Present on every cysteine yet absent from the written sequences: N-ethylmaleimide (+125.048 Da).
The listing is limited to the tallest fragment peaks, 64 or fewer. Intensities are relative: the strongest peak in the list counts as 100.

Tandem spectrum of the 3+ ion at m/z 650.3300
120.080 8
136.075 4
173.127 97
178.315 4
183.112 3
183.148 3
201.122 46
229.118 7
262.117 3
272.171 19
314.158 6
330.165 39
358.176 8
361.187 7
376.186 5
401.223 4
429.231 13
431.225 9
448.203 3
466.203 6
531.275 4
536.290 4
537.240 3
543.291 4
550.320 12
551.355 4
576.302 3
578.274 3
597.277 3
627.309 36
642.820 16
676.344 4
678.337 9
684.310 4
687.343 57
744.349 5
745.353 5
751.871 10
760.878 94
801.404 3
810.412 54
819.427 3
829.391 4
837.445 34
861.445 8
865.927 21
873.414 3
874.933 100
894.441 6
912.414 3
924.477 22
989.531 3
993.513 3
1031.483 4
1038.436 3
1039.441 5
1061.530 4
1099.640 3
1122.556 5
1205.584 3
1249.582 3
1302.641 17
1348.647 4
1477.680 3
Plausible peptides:
#1 SIEVFAPSGHSPIPEEPR | 99%
Elemental formula: C87H133N23O28
Explained intensity: 84%
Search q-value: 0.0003
Fragment matches: F immonium at 120.08 | a2 at 173.13 | b2-H2O at 183.11 | b2 at 201.12 | int EV at 229.12 | y2 at 272.17 | y5 2+ at 314.16 | b3 at 330.17 | int EVF-H2O at 358.18 | int EVF at 376.19 | b4 at 429.23 | int PSGHS at 466.20 | y9 2+ at 531.28 | b5 at 576.30 | y5 at 627.31 | y12-H2O 2+ at 642.82 | y13-H2O 2+ at 678.34 | y13 2+ at 687.34 | y14-H2O 2+ at 751.87 | y14 2+ at 760.88 | y15-H2O 2+ at 801.40 | y15 2+ at 810.41 | y7-H2O at 819.43 | y7 at 837.45 | y16-H2O 2+ at 865.93 | y16 2+ at 874.93 | y8 at 924.48 | y9 at 1061.53 | y11 at 1205.58 | y12 at 1302.64

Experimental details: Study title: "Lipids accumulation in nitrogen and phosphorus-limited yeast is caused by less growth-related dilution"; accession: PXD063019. The study covers Yarrowia lipolytica and Rhodotorula toruloides. Sample details: strain: IFO0880; material: cells; method: label-free data-dependent acquisition, Orbitrap Fusion Lumos. The peptides come from proteins digested with trypsin. The data were collected using HCD fragmentation.